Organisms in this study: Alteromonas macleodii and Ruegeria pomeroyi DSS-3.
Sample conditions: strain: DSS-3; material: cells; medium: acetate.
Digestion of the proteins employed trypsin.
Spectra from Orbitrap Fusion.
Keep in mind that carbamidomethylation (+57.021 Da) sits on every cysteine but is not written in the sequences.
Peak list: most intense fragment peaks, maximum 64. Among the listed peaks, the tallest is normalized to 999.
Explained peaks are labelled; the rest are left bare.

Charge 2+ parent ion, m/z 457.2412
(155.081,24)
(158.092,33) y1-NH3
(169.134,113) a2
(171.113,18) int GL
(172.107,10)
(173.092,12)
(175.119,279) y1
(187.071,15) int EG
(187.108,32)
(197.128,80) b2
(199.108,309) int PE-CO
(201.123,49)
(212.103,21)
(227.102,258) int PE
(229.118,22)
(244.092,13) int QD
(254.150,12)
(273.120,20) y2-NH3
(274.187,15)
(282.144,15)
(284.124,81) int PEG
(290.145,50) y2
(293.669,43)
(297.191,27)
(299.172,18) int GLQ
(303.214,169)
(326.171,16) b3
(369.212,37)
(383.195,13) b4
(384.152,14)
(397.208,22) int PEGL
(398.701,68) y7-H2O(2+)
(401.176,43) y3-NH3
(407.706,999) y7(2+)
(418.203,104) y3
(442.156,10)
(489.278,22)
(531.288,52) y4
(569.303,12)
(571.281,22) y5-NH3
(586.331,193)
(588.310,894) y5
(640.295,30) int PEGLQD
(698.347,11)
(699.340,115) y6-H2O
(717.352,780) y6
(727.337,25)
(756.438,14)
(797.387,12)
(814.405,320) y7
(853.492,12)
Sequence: VPEGLQDR
Assignment confidence: 0.99
Alternative assignments: n/a
PTMs: none
Elemental formula: C38H64N12O14
Error: +1.5 ppm
Share of listed intensity explained: 85%
Protein's organism: Ruegeria pomeroyi
Precursor neutral mass: 912.468 Da